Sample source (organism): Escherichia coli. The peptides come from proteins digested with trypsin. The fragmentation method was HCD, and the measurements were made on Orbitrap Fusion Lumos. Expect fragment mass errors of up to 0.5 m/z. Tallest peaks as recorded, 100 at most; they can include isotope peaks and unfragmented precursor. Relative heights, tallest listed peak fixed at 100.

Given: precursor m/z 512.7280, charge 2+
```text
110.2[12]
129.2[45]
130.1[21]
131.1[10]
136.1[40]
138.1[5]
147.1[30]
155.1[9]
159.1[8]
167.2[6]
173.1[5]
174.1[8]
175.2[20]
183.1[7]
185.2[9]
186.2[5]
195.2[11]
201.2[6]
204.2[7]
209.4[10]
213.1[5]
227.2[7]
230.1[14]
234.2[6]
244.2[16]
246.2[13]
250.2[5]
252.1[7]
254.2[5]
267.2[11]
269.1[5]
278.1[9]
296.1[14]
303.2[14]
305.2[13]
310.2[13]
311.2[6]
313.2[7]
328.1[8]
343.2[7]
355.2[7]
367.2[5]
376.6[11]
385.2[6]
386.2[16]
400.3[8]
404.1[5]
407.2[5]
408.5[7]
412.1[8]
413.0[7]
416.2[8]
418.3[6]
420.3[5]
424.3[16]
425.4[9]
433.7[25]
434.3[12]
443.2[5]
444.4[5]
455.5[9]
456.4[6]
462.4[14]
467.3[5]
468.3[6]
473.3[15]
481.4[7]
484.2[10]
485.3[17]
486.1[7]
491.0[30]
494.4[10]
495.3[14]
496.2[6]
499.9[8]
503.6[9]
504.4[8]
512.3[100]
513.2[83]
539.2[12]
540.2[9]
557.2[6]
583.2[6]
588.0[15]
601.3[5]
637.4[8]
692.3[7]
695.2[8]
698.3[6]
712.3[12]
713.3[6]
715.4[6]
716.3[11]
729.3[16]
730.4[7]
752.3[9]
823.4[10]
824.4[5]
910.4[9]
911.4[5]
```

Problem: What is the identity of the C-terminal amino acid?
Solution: Lysine, written K.

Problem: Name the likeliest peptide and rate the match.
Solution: TGHW[Trp->Kynurenin]DNYK [strong]

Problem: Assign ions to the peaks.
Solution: y1 (147.1), y2 (310.2), y3 (424.3), y4 (539.2), y5 (729.3), y6 2+ (433.7), y7 2+ (462.4), b2 (159.1), b3 (296.1), b5 (601.3), b6 (715.4), y1-H2O (129.2), y5-NH3 (712.3), b3-H2O (278.1), b5-H2O (583.2), Imm-H (110.2), Imm-Y (136.1), y5-NH3 13C (713.3), y5 13C (730.4)